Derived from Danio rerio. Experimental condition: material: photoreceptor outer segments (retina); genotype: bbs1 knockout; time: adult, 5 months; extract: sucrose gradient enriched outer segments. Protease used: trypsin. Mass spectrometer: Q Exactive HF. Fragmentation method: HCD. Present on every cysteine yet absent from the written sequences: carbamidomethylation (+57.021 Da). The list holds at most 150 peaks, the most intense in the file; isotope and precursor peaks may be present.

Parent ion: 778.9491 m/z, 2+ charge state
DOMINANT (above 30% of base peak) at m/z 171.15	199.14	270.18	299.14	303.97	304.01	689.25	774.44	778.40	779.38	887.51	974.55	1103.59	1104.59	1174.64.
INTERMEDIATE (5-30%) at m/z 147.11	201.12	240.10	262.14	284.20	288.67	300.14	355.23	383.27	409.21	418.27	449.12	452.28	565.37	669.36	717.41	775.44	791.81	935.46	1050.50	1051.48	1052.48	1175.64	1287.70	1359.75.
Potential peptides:
#1 VVALAESLGGIESLAK (confidence 99%)
Modified residues: none
Elemental formula: C69H121N17O23
Calculated monoisotopic mass: 1555.8821 Da
Precursor mass error: +1.0 ppm
Intensity explained: 51%
Bonds covered: 9 of 15
Protein: Cystathionase (Cystathionine gamma-lyase), like isoform X1 (cthl, A0AC58JR39)
Species: Danio rerio
Observed mass: 1555.884 Da
Residues whose order the peaks leave open: S7-L8, G10-E12, S13-A15
Assignments: y1 at 147.11; y4 at 418.27; y7 at 717.41; y8 at 774.44; y10 at 974.55; y11 at 1103.59; y12 at 1174.64; b2 at 199.14; b3 at 270.18; b4 at 383.27; y2-NH3 at 201.12; a2 at 171.15; VAL internal at 284.20; VALA internal at 355.23; y8 isotope at 775.44; y11 isotope at 1104.59; y12 isotope at 1175.64